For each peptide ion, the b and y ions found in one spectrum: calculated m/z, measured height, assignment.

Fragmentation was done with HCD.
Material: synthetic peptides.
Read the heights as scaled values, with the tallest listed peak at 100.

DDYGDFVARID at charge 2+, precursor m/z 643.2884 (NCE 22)
134.04 / 10 y1
231.06 / 26 b2
247.13 / 29 y2
394.12 / 26 b3
403.23 / 39 y3
451.15 / 26 b4
474.27 / 94 y4
520.23 / 42 b9++
528.26 / 71 y9++
566.17 / 29 b5
573.34 / 65 y5
576.77 / 10 b10++
713.24 / 35 b6
720.40 / 58 y6
812.31 / 19 b7
835.43 / 39 y7
892.45 / 100 y8
1039.45 / 35 b9
1055.52 / 16 y9

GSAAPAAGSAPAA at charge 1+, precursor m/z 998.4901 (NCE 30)
258.14 / 82 y3
287.14 / 14 b4
329.18 / 19 y4
384.19 / 48 b5
455.22 / 100 b6
526.26 / 59 b7
544.27 / 17 y7
583.28 / 16 b8
670.32 / 39 b9
712.36 / 75 y9
741.35 / 49 b10
909.44 / 8 b12

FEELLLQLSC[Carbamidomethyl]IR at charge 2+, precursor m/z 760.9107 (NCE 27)
175.12 / 9 y1
277.12 / 34 b2
288.20 / 6 y2
406.16 / 45 b3
448.23 / 23 y3
519.24 / 41 b4
535.27 / 50 y4
622.86 / 2 y10++
632.33 / 32 b5
648.35 / 46 y5
745.41 / 15 b6
776.41 / 84 y6
873.47 / 11 b7
889.49 / 100 y7
986.56 / 8 b8
1002.58 / 53 y8
1073.59 / 2 b9
1115.66 / 16 y9
1244.70 / 17 y10

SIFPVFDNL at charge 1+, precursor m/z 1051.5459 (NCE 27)
445.24 / 7 b4
508.24 / 49 y4
544.31 / 10 b5
691.38 / 9 b6
704.36 / 100 y6
851.43 / 43 y7
920.45 / 16 b8

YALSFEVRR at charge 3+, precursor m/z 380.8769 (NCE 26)
175.12 / 7 y1
215.65 / 6 y3++
235.11 / 11 b2
353.70 / 5 y5++
397.22 / 29 y6++
430.29 / 3 y3
453.76 / 100 y7++
489.28 / 93 y8++
559.33 / 2 y4
706.40 / 2 y5
793.43 / 3 y6

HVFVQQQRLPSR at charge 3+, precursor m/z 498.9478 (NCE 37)
175.12 / 17 y1
237.13 / 29 b2
262.15 / 2 y2
359.20 / 18 y3
378.73 / 2 y6++
384.20 / 4 b3
442.76 / 2 y7++
472.29 / 9 y4
483.27 / 3 b4
506.79 / 6 y8++
512.28 / 1 b8++
556.32 / 12 y9++
629.85 / 100 y10++
679.39 / 50 y11++

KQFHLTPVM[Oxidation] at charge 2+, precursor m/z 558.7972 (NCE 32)
166.05 / 100 y1
265.12 / 17 y2
362.17 / 65 y3
378.21 / 9 b6++
404.23 / 5 b3
426.74 / 18 b7++
463.22 / 17 y4
476.27 / 5 b8++
541.29 / 15 b4
654.37 / 19 b5
713.37 / 4 y6
755.42 / 41 b6
852.47 / 2 b7
860.43 / 3 y7
951.54 / 18 b8

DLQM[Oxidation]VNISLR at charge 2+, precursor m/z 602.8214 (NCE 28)
175.12 / 4 y1
229.12 / 9 b2
288.20 / 3 y2
357.18 / 9 b3
375.24 / 19 y3
424.74 / 1 y7++
488.32 / 7 y4
488.77 / 16 y8++
504.21 / 11 b4
545.31 / 2 y9++
602.36 / 100 y5
701.43 / 21 y6
830.41 / 2 b7
848.47 / 26 y7
976.52 / 10 y8

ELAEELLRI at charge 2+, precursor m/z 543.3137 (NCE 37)
132.10 / 2 y1
243.13 / 23 b2
257.69 / 1 y4++
288.20 / 29 y2
314.17 / 4 b3
401.29 / 35 y3
443.21 / 7 b4
514.37 / 42 y4
643.41 / 68 y5
772.46 / 52 y6
843.49 / 100 y7
956.58 / 4 y8

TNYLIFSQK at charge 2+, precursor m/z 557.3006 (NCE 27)
147.11 / 23 y1
216.10 / 81 b2
275.17 / 6 y2
362.20 / 20 y3
379.16 / 37 b3
449.76 / 5 y7++
492.25 / 17 b4
509.27 / 54 y4
605.33 / 5 b5
622.36 / 85 y5
735.44 / 68 y6
898.50 / 100 y7
1012.55 / 7 y8

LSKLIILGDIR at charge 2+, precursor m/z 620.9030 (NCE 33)
175.12 / 9 y1
201.12 / 7 b2
288.20 / 100 y2
329.22 / 21 b3
403.23 / 3 y3
442.30 / 50 b4
460.25 / 22 y4
520.84 / 15 y9++
555.39 / 22 b5
564.36 / 7 y10++
573.34 / 35 y5
668.47 / 10 b6
686.42 / 79 y6
781.55 / 3 b7
799.50 / 100 y7
912.59 / 69 y8
953.60 / 5 b9
1040.68 / 6 y9
1127.71 / 3 y10

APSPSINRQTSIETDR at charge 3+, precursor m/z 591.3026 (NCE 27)
169.10 / 13 b2
175.12 / 4 y1
256.13 / 11 b3
391.19 / 2 y3
520.24 / 2 y4
526.78 / 1 b10++
553.28 / 2 y9++
610.30 / 5 y10++
633.32 / 2 y5
666.85 / 6 y11++
667.34 / 2 b7
710.36 / 14 y12++
720.35 / 3 y6
758.89 / 100 y13++
799.39 / 2 b15++
802.41 / 85 y14++
821.40 / 2 y7
850.93 / 11 y15++

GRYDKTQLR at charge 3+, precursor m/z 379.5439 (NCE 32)
175.12 / 49 y1
214.13 / 33 b2
259.16 / 5 y4++
288.20 / 57 y2
361.19 / 10 b6++
377.19 / 10 b3
416.26 / 86 y3
492.22 / 100 b4
517.31 / 77 y4
620.32 / 38 b5